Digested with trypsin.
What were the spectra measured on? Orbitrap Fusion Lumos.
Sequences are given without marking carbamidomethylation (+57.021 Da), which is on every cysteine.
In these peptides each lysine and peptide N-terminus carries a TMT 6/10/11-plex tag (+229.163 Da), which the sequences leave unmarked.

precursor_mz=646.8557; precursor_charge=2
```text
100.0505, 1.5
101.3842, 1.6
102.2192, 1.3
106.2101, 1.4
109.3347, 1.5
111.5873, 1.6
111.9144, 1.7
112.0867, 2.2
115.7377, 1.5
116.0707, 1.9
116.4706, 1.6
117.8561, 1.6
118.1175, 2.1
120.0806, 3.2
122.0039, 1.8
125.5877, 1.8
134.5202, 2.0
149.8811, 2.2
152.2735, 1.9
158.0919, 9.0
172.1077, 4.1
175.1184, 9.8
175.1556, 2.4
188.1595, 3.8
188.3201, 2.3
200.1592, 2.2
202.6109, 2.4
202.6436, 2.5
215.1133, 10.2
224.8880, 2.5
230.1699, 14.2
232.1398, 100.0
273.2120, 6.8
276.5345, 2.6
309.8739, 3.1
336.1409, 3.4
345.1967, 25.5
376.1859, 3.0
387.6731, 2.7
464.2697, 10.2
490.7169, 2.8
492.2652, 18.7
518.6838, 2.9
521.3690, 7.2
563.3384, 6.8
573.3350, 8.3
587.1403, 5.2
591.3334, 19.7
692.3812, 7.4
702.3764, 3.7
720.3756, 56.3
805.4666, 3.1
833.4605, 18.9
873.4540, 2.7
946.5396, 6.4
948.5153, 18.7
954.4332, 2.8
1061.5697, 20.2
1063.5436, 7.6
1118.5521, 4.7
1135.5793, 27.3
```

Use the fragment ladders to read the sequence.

The precursor ion (m/z 646.8557, charge 2+) has a neutral mass of 1291.697 Da.

y-ion series, C-terminus onward, starting at 19.018 (water plus a proton):
y1 175.1184: +156.1006 = R
y2 232.1398: +57.0214 = G
y ion 573.3350: +341.1952 = unidentified residues
y ion 702.3764: +129.0414 = E
y ion 948.5153: +246.1389 = perhaps F + V (order unknown)
Beyond the last y ion, up to the whole peptide (MH+): 344.19 = D with the terminal +229.16

b ions: N-terminus first, starting mass one proton (1.007):
b1 345.1967: +344.1894 = D with the terminal +229.16
b2 492.2652: +147.0685 = F
b3 591.3334: +99.0682 = V
b4 720.3756: +129.0422 = E
b5 833.4605: +113.0849 = L/I
b6 946.5396: +113.0791 = L/I
b7 1061.5697: +115.0301 = D
Difference between MH+ less water and the last b ion: 213.12 = perhaps G + R, or N + V (order unknown)

matched_peptide = DFVEILDGR; calculated_mass = 1291.698 Da. Caveat: nothing in these steps tells L from I.

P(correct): 98%
Ions assigned:
  232.1398 y2
  720.3756 b4
  345.1967 b1
  1061.5697 b7
  591.3334 b3
  833.4605 b5
  948.5153 y8
  492.2652 b2
  230.1699 tag ion
  215.1133 y2-NH3
  464.2697 a2
  175.1184 y1
  158.0919 y1-NH3
  573.3350 y5
  692.3812 a4
  563.3384 a3
  946.5396 b6
  702.3764 y6
  120.0806 F immonium
  805.4666 a5
  376.1859 internal FVE
  112.0867 R-NH3 immonium